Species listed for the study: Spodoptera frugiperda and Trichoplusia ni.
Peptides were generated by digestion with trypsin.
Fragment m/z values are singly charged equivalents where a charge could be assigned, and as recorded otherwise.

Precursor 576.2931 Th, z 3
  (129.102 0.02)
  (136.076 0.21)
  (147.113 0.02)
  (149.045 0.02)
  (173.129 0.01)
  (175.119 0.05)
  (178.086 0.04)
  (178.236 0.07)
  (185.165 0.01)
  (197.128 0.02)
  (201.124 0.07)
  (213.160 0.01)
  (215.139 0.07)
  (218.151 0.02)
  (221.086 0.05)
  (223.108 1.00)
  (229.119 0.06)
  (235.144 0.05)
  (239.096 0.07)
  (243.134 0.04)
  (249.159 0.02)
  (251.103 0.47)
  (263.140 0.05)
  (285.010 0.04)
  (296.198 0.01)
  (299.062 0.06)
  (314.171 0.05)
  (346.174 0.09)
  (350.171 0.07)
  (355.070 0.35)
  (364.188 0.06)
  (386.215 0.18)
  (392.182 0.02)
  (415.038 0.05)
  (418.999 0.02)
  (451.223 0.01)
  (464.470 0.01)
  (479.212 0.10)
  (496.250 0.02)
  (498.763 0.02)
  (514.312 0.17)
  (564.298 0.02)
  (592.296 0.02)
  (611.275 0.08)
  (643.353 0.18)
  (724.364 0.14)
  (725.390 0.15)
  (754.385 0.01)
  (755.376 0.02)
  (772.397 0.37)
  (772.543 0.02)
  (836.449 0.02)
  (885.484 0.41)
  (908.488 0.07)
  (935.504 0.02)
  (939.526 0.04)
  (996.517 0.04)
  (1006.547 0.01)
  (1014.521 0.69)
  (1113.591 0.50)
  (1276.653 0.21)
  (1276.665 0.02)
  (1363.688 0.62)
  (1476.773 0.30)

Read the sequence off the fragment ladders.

Since the precursor at m/z 576.2931 has charge 3+, its neutral mass is 1725.857 Da.

The y series is read from the C-terminus and starts from water plus a proton (19.018):
y1 175.119: +156.101 = R
y3 386.215: +211.096 = a gap that may be N + P (this step gives no order)
y4 514.312: +128.097 = K
y5 643.353: +129.041 = E
y6 772.397: +129.044 = E
y7 885.484: +113.087 = L/I
y8 1014.521: +129.037 = E
y9 1113.591: +99.070 = V
y10 1276.653: +163.062 = Y
y11 1363.688: +87.035 = S
y12 1476.773: +113.085 = L/I
Delta (MH+ - last y): 250.09 = a gap that may be S + Y (this step gives no order)

b ladder, read from the N-terminal end, beginning with a proton (1.007):
b2 251.103: +250.096 = a gap that may be S + Y (this step gives no order)
b3 364.188: +113.085 = L/I
b4 451.223: +87.035 = S

Result: <gap 250.096>LSYVELEEK<gap 211.096>R, incomplete where a mass is shown. Mass does not tell L from I, so L stands for either.

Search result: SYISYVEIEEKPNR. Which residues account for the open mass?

Gap 250.096 -> SY (250.095)
Gap 211.096 -> PN (211.096)
Its calculated mass is 1725.857 Da, and the precursor gives 1725.857.

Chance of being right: 99%
Labelled peaks: y_1 +R 175.119 | y_3 +PN 386.215 | y_4 +K 514.312 | y_5 +E 643.353 | y_6 +E 772.397 | y_7 +I 885.484 | y_8 +E 1014.521 | y_9 +V 1113.591 | y_10 +Y 1276.653 | y_11 +S 1363.688 | y_12 +I 1476.773 | b_2 +SY 251.103 | b_3 +I 364.188 | b_4 +S 451.223 | y_6-H2O 754.385 | y_6-NH3 755.376 | y_8-H2O 996.517 | y_8-H2O++ 498.763 | b_3-H2O 346.174 | a_2 223.108 | int. IS-CO 173.129 | int. IS 201.124 | int. EI-CO 215.139 | int. VE 229.119 | int. YV-CO 235.144 | int. EI 243.134 | int. YV 263.140 | int. SYV 350.171 | int. YVE 392.182 | int. SYVE 479.212 | Imm-Y 136.076